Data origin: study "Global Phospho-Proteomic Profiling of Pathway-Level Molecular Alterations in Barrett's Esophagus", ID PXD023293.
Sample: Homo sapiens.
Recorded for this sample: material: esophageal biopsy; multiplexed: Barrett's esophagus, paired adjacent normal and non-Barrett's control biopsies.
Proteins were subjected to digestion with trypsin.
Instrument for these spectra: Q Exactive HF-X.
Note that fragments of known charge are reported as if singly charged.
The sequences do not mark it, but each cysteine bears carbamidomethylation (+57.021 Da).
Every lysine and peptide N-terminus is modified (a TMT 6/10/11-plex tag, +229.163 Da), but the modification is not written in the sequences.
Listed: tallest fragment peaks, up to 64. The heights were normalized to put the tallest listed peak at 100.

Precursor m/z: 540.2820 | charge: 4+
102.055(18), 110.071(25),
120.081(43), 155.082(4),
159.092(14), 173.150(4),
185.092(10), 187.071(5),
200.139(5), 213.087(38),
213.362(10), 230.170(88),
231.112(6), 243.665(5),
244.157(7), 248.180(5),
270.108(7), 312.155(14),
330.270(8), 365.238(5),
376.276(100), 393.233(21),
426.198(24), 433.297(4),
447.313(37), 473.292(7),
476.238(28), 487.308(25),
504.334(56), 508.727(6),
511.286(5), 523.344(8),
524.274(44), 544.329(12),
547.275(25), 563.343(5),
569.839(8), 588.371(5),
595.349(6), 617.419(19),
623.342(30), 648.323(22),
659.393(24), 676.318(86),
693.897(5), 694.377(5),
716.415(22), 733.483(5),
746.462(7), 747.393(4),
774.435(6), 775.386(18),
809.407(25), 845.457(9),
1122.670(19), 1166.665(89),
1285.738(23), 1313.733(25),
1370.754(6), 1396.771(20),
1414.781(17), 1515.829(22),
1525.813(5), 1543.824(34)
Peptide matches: {"MDAEVPDVNIEGPDAK": "99%"}
PTMs: only the fixed ones
Molecular formula: C87[13C]8H154N20[15N]2O32S
Bonds covered: 9 of 15
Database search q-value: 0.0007
Protein: Neuroblast differentiation-associated protein AHNAK (AHNAK, Q09666)
Stretches of unproven order: M1-D2, P6-I10, P13-D14
Fragment ions: y(1)+ (376.28), y(2)+ (447.31), y(4)+ (659.39), y(5)+ (716.42), y(6)+ (845.46), b(2)+ (476.24), b(3)+ (547.28), b(4)+ (676.32), b(5)+ (775.39), y(3)-H2O+ (544.33), a(4)+ (648.32), a(5)+ (747.39), int GPD (270.11), int VPD (312.16), int PDVN (426.20), immonium E (102.06), intact tag (230.17)